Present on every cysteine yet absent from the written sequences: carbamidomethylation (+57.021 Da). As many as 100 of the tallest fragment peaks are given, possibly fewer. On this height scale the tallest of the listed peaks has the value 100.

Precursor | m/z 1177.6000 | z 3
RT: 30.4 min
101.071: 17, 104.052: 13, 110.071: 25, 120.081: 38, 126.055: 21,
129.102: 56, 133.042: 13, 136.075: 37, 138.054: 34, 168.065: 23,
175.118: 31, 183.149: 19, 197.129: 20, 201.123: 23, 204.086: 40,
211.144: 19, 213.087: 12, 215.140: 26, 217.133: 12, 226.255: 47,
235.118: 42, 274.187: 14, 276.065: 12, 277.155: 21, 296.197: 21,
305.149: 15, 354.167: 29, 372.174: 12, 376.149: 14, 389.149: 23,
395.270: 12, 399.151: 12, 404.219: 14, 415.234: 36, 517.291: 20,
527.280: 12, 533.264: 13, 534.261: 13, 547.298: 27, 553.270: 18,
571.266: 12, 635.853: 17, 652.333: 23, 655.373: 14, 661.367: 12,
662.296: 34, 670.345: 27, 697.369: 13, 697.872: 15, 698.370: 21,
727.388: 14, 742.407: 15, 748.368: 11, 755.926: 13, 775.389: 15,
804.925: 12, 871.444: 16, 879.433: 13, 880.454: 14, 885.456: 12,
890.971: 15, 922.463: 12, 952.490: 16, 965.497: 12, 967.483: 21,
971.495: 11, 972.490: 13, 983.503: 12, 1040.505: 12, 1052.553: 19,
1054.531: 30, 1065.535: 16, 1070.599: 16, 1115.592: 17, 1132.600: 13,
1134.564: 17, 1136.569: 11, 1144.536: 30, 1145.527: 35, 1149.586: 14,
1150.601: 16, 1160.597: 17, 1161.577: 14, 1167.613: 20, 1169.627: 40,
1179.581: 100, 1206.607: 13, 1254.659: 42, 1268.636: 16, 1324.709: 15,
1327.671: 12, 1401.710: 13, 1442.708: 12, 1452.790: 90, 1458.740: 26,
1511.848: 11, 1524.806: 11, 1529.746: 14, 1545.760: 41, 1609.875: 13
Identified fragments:
mz,ion
101.07,immonium Q
120.08,immonium F
133.04,immonium C(cam)
136.08,immonium Y
175.12,y1
274.19,y2
527.28,int. PSQTL
547.30,y4
553.27,b6-H2O
571.27,b6
652.33,b7-H2O
670.35,b7
697.37,b14-H2O 2+
697.87,b14-NH3 2+
698.37,b14-NH3 2+ M+1
804.93,b16-NH3 2+
880.45,y7
965.50,b10-NH3
967.48,y8
1054.53,y9
1065.54,b21 2+
1149.59,y10-H2O
1150.60,y10-NH3
1160.60,y21 2+
1167.61,y10
1254.66,y11
1324.71,b13
1401.71,y12
1458.74,y13
1524.81,b15
1545.76,y14
Peptide: ESGPSLVKPSQTLSLTCTVSGFSLSSYAVSWVR, 99%
Modified residues: only the fixed ones; Monoisotopic mass: 3529.7763 Da; Error: +0.5 ppm; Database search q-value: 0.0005; Neutral mass: 3529.778 Da

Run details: The digest was prepared with trypsin. The mass spectrometer used for acquisition was Orbitrap Exploris 480.